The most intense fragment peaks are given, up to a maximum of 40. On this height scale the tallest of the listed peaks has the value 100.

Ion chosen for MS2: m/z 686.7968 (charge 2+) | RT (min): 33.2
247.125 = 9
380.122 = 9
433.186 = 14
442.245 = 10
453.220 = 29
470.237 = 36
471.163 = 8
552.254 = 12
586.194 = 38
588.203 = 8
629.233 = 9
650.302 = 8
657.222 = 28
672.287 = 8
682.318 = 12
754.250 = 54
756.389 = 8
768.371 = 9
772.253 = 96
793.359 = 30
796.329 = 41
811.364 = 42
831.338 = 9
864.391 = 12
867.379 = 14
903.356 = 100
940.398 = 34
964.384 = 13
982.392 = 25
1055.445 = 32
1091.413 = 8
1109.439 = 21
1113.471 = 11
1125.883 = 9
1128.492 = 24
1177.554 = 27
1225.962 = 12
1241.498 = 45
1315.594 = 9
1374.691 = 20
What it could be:
1. QMPLPDEEDADL (confident)
Formula: C57H89N13O24S
Calculated monoisotopic mass: 1371.5864 Da
Precursor mass error: -5.4 ppm
Intensity explained: 49%
Cleavages seen: 8 of 11
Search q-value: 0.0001
Taxon: Periconia digitata
Specificity: one end was not made by the enzyme
Stretches of unproven order: Q1-M2, P3-L4, P5-D6
Peak identities:
247.125 = 9 [y2]
380.122 = 9 [?]
433.186 = 14 [y4]
442.245 = 10 [a4]
453.220 = 29 [b4-NH3]
470.237 = 36 [b4]
471.163 = 8 [?]
552.254 = 12 [?]
586.194 = 38 [int PDEED]
588.203 = 8 [?]
629.233 = 9 [?]
650.302 = 8 [?]
657.222 = 28 [?]
672.287 = 8 [?]
682.318 = 12 [b6]
754.250 = 54 [?]
756.389 = 8 [?]
768.371 = 9 [?]
772.253 = 96 [?]
793.359 = 30 [b7-H2O]
796.329 = 41 [?]
811.364 = 42 [b7]
831.338 = 9 [?]
864.391 = 12 [?]
867.379 = 14 [?]
903.356 = 100 [y8]
940.398 = 34 [b8]
964.384 = 13 [?]
982.392 = 25 [?]
1055.445 = 32 [b9]
1091.413 = 8 [?]
1109.439 = 21 [b10-NH3]
1113.471 = 11 [y10]
1125.883 = 9 [?]
1128.492 = 24 [?]
1177.554 = 27 [?]
1225.962 = 12 [?]
1241.498 = 45 [b11]
1315.594 = 9 [?]
1374.691 = 20 [?]

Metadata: The biological source of the sample is Periconia digitata. Experimental condition: strain: Y3 (CNCM I-4278); material: mycelium. Protease for the digest: trypsin. Data acquired on timsTOF Pro.